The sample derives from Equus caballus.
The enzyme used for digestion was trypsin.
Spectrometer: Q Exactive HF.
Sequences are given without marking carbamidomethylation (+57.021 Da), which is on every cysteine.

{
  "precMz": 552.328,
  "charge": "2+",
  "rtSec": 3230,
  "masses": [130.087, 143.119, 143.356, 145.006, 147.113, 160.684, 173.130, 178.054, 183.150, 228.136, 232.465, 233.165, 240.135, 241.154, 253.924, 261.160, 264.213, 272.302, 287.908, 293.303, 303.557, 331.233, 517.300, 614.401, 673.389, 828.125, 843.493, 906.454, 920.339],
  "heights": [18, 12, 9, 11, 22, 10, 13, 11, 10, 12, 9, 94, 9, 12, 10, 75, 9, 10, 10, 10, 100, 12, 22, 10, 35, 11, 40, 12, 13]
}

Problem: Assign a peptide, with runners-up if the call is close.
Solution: {"IFAVGVGEALK": 0.99}

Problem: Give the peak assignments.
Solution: 130.087 [y1-NH3], 147.113 [y1], 228.136 [AVG internal], 233.165 [a2], 261.160 [b2], 331.233 [y3], 517.300 [y5], 673.389 [y7], 843.493 [y9]

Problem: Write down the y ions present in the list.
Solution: y1, y3, y5, y7 and y9.